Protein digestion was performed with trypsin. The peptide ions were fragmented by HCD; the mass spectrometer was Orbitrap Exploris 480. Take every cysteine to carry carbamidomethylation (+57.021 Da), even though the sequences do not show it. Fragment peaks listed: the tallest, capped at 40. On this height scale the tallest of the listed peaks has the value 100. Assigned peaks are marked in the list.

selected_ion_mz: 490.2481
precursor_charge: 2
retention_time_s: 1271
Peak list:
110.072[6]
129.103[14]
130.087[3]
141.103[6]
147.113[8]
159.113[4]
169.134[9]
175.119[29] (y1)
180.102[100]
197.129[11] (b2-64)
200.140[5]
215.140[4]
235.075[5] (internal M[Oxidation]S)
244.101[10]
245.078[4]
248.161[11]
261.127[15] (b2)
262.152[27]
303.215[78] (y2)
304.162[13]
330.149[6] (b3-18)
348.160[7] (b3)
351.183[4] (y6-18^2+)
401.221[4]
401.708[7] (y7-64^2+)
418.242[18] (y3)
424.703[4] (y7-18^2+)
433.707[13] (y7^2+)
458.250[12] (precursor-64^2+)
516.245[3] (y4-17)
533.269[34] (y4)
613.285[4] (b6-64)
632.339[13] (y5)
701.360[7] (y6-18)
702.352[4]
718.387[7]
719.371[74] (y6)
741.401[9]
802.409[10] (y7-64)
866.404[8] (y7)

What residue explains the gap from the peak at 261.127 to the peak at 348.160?
With a residue mass of 87.032, serine (S) matches the gap of 87.033.

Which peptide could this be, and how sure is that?
- LM[Oxidation]SVN[Deamidated]DKR, high